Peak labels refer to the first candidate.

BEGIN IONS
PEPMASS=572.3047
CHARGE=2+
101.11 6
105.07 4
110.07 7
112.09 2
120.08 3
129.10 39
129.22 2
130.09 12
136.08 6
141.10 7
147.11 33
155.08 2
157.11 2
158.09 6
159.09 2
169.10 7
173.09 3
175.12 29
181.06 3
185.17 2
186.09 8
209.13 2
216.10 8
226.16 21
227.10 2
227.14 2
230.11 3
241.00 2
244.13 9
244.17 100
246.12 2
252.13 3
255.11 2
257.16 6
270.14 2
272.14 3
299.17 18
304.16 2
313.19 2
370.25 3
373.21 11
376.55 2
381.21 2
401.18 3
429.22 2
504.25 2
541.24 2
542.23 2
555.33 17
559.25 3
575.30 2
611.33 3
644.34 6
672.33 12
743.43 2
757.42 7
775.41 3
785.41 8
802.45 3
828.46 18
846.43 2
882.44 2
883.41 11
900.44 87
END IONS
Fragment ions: 244.17 y2 | 900.44 b8 | 129.10 y1-H2O | 147.11 y1 | 226.16 y2-H2O | 130.09 y1-NH3 | 672.33 b6 | 883.41 b8-NH3 | 785.41 b7 | 757.42 a7 | 101.11 Imm-K | 644.34 a6 | 401.18 b3 | 559.25 b5 | 272.14 b2 | 743.43 y7 | 227.14 y2-NH3 | 112.09 Imm-R-NH3 | 541.24 b5-H2O
Sequence: RDEASLIDPK - very strong, 99%
Formula: C48H82N14O18; Calculated monoisotopic mass: 1142.5932 Da; Precursor mass error: +1.5 ppm; Intensity explained: 61%; Cleavages seen: 7 of 9; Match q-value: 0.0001; Source protein: Uncharacterized protein (NCU07112, Q7S663); Protein positions: 104-113; Organism: Neurospora crassa

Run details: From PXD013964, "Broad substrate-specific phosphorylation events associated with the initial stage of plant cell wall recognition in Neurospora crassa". Taxon: Neurospora crassa. Digestion enzyme: trypsin. Recorded on Q Exactive.